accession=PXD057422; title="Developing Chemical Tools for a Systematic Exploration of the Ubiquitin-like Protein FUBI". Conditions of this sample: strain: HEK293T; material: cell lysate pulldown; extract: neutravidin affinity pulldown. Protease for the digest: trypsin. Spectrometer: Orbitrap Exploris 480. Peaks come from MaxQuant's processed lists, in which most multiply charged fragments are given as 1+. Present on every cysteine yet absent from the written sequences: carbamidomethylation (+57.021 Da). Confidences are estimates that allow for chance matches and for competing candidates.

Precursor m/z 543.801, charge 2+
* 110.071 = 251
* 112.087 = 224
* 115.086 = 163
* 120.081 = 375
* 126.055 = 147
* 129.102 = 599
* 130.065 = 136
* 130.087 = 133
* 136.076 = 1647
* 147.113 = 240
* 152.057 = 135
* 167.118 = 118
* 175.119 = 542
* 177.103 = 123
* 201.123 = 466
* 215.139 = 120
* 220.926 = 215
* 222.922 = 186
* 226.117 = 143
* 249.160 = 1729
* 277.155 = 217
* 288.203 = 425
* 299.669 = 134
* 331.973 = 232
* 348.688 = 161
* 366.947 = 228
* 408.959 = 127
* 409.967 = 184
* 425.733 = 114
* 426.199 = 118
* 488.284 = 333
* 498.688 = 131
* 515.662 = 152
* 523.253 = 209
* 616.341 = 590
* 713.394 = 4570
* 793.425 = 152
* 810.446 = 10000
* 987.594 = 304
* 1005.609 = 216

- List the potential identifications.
  YIPPQAELR
Match probability: 0.99

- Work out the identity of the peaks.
  112.087 (imm R-NH3) | 136.076 (imm Y) | 175.119 (y1) | 226.117 (internal-PQ) | 249.160 (a2) | 277.155 (b2) | 288.203 (y2) | 299.669 (y5-H2O^2+) | 348.688 (y6-NH3^2+) | 426.199 (internal-PQAE) | 488.284 (y4) | 523.253 (internal-PPQAE) | 616.341 (y5) | 713.394 (y6) | 793.425 (y7-NH3) | 810.446 (y7)

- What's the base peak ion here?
  m/z 810.446 = y7; the last 7 residues (PPQAELR), charge 1+.

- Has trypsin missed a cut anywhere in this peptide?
  No.

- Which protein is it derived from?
  Acetyl-CoA carboxylase 1 (ACACA, Q13085), residues 2081 to 2089.

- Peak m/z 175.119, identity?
  The ion y1 gives the peak at m/z 175.119; it corresponds to the last residue (R), charge 1+.